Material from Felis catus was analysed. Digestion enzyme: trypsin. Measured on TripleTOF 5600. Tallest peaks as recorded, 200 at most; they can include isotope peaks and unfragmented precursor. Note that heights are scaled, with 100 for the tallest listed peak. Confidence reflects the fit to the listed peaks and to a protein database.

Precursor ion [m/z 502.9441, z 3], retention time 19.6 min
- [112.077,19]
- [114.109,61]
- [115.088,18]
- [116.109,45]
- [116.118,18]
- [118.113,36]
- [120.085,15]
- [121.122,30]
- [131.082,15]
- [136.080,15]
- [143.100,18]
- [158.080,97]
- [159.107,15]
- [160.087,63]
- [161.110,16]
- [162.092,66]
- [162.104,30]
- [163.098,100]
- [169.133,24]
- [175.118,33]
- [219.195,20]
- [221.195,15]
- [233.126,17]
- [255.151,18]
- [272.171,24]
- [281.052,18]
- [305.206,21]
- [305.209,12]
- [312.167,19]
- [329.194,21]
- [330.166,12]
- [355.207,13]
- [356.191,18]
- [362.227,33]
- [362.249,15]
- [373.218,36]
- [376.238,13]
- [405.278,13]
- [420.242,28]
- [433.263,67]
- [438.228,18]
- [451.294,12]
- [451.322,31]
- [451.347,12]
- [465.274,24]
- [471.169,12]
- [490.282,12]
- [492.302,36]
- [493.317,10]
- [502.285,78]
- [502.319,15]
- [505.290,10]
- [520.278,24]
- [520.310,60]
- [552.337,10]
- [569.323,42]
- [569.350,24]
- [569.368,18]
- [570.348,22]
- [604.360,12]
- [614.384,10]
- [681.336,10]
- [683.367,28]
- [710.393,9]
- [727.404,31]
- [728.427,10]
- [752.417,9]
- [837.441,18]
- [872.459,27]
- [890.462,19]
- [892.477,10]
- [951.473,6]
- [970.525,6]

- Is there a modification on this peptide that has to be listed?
  Yes, it is modified: an iTRAQ 8-plex tag on the N-terminus.

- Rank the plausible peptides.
  (itraq8)-GASPYGTPVTPR [near certain, 99%]

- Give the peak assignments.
  reporter ion = 114.11, reporter ion = 116.11, reporter ion = 116.12, reporter ion = 118.11, reporter ion = 121.12, y1 = 175.12, y2 = 272.17, tag ion = 305.21, y3-H2O = 355.21, y3-NH3 = 356.19, b1 = 362.23, y3 = 373.22, a2 = 405.28, b2 = 433.26, a3 = 492.30, b3 = 520.31, y5 = 569.35, y7-NH3 = 710.39, y7 = 727.40, b6 = 837.44, y8-H2O = 872.46, y8 = 890.46

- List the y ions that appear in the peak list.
  y1, y2, y3, y5, y7 and y8.

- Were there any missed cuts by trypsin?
  Zero.